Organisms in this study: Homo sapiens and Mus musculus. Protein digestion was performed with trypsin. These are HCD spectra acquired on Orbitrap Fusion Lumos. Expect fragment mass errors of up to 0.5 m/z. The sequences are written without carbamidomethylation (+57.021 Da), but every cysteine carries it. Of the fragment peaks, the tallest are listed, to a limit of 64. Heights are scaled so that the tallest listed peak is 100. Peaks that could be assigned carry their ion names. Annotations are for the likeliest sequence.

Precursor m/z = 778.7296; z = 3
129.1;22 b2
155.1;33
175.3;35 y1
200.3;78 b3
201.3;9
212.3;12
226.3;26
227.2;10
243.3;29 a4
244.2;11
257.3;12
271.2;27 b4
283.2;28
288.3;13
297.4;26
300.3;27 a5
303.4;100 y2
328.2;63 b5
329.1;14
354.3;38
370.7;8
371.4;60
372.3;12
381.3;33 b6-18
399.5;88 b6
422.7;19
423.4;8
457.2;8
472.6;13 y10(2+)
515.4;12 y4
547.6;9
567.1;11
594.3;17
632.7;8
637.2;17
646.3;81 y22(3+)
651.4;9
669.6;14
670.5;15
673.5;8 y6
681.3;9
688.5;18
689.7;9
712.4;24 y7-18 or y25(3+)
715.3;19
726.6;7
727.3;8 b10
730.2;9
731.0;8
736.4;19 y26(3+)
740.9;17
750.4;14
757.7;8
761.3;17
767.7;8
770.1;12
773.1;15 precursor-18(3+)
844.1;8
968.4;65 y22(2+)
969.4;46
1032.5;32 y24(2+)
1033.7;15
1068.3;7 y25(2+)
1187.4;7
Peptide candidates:
1) GAAAGAPSGSGAHGVSGVVGGGSAPDKR 90%
Precursor error: +8.4 ppm | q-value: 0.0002 | Source protein: BTB/POZ domain-containing protein KCTD8 (Kctd8, Q50H33) | Species: Mus musculus | Precursor neutral mass: 2333.167 Da